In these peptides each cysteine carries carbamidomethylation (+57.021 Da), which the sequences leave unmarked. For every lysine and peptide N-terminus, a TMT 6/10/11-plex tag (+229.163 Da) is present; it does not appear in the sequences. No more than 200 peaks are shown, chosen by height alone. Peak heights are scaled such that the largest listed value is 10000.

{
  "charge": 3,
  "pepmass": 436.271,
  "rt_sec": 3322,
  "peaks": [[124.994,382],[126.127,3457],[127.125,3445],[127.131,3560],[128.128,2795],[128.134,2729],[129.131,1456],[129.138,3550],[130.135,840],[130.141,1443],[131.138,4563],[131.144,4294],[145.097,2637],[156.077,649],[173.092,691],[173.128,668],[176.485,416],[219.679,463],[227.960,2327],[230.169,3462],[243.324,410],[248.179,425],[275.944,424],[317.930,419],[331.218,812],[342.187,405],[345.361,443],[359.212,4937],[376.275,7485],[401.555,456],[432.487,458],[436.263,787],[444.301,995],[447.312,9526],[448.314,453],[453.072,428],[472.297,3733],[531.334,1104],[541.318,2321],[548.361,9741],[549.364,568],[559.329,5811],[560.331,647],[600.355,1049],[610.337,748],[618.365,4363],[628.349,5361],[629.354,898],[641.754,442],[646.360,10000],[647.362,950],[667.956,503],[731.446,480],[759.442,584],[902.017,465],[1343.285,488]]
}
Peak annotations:
646.36  b4+
548.36  y3+
447.31  y2+
376.28  y1+
559.33  b3+
628.35  b4-H2O+
359.21  b1+
131.14  reporter
618.37  a4+
131.14  reporter
472.30  b2+
127.13  reporter
129.14  reporter
230.17  cleaved tag
126.13  reporter
127.13  reporter
128.13  reporter
128.13  reporter
145.10  TA-CO internal
541.32  b3-H2O+
129.13  reporter
130.14  reporter
531.33  a3+
444.30  a2+
647.36  b4+ isotope
629.35  b4-H2O+ isotope
130.14  reporter
331.22  a1+
173.09  TA internal
560.33  b3+ isotope
759.44  b5+
549.36  y3+ isotope
731.45  y5-NH3+
448.31  y2+ isotope
Call: ELSSITAK (99%)
Mods: only the fixed ones
Formula: C52[13C]8H105N11[15N]2O18
Calculated mass: 1305.7910 Da
Explained intensity: 89%

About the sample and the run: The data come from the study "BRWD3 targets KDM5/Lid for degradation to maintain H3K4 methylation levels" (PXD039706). The origin of the sample is Drosophila melanogaster. The sample: material: embryos; time: 18-24 h after egg laying; extract: anti-HA immunoprecipitation; mixed conditions: BRWD3-HA IP and Oregon-R control IP, 3 replicates each. Enzyme used for proteolysis: trypsin. Spectra were acquired by HCD fragmentation; the instrument was Orbitrap Fusion.